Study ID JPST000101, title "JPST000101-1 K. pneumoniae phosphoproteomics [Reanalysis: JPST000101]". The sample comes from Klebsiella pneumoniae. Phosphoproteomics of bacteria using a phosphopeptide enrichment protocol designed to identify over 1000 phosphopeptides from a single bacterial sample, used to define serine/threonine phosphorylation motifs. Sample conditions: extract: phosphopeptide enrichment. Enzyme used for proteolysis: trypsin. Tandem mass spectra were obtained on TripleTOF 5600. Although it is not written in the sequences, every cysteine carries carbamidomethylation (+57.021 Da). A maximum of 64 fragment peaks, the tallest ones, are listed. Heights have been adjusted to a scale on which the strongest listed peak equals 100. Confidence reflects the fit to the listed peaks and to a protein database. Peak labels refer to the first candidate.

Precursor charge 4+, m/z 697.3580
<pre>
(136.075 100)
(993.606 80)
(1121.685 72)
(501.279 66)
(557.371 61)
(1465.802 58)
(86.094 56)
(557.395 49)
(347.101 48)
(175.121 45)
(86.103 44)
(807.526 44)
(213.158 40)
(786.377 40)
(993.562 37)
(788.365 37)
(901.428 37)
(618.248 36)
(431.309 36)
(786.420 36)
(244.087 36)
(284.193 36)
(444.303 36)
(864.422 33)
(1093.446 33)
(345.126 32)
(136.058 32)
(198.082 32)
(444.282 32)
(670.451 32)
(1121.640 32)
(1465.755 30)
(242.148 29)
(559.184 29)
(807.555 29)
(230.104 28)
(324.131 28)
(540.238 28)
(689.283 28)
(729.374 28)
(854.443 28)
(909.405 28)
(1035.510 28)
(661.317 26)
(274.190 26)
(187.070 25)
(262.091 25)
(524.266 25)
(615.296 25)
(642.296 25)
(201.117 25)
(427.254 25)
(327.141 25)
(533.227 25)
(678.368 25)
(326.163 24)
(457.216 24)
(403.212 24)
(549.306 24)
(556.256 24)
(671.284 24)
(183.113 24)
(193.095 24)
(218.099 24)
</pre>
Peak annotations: y1 = 175.121, y2 = 274.190, y4 = 444.282, y5 = 557.371, y6 = 670.451, y7 = 807.526, y9 = 993.562, y10 = 1121.640, y14 = 1465.755, b2 = 242.148, b5 = 618.248, b6 = 689.283, b7 = 788.365, b8 = 901.428, b3-NH3 = 326.163, b6-H2O = 671.284, int. AVL = 284.193, int. CDA = 347.101, imm L/I = 86.094, imm Y = 136.075
Candidate peptides:
  LQTCDAVLSGYLGSAEQGEHILGIVR 90%
Mods: only the fixed ones; Molecular formula: C120H196N34O40S; Theoretical neutral mass: 2785.4069 Da; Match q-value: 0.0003; Order not fixed by the main ion series: L1-Q2, T3-D5, S9-L12, G13-E16, G18-E19, G23-I24